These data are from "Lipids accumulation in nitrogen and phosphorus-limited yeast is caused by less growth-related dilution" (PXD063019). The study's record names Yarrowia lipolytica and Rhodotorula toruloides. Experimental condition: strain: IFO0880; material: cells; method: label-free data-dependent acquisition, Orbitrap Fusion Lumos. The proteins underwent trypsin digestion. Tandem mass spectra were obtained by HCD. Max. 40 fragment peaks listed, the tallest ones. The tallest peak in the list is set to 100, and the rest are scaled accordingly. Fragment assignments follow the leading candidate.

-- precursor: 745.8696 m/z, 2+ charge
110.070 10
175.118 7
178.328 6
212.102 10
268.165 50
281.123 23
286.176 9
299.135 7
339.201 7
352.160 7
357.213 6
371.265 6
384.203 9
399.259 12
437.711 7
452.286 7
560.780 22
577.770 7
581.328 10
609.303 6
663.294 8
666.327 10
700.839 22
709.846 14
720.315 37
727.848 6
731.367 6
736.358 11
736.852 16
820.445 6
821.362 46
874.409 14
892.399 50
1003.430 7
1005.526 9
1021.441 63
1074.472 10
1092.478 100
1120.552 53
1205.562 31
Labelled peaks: 175.118: y1; 268.165: b3-H2O; 286.176: b3; 371.265: a4; 399.259: b4; 452.286: b5-H2O; 581.328: b6-H2O; 663.294: y5; 720.315: y6; 821.362: y7; 892.399: y8; 1003.430: y9-H2O; 1021.441: y9; 1074.472: y10-H2O; 1092.478: y10; 1205.562: y11
Ranked matches:
1. ATLLAEATGTEEER - confident, 99%
PTMs: none
Formula: C61H103N17O26
Share of listed intensity explained: 60%
Bonds covered: 8 of 13
Order not shown by the fragments: A1-L3, T10-E13